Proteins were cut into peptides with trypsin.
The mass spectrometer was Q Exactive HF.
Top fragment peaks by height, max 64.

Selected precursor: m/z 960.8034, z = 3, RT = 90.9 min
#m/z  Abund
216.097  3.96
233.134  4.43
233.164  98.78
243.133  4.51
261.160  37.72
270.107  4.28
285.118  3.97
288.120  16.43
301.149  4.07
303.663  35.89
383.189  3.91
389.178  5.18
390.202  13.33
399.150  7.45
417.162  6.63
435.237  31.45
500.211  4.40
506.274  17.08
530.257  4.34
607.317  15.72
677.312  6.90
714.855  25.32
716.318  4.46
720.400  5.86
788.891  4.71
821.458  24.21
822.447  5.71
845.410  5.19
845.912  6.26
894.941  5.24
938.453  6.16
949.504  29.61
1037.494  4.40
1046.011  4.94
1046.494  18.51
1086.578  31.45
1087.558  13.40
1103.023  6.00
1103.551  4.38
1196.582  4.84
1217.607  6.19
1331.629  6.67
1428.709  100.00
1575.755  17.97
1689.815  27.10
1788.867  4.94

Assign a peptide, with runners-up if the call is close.
FIETGEITNSVNFPNMHQTLTAPYR (99%)

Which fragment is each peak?
216.097 -> internal TN, 233.164 -> a2, 243.133 -> internal IE, 261.160 -> b2, 270.107 -> internal ETG-H2O, 288.120 -> internal ETG, 301.149 -> internal NSV, 390.202 -> b3, 417.162 -> internal ETGE, 435.237 -> y3, 506.274 -> y4, 530.257 -> b5-H2O, 607.317 -> y5, 677.312 -> b6, 714.855 -> y12++, 720.400 -> y6, 821.458 -> y7, 845.410 -> y14++, 845.912 -> y14++ iso1, 894.941 -> y15++, 938.453 -> y16++, 949.504 -> y8, 1037.494 -> y18-NH3++, 1046.011 -> y18++, 1086.578 -> y9, 1217.607 -> y10, 1331.629 -> y11, 1428.709 -> y12, 1575.755 -> y13, 1689.815 -> y14, 1788.867 -> y15

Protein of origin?
D-3-phosphoglycerate dehydrogenase (IGS65_000500, A0AAX1K2S6), residues 294 to 318.

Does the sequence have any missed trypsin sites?
Missed sites: 0.

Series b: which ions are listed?
b2, b3 and b6.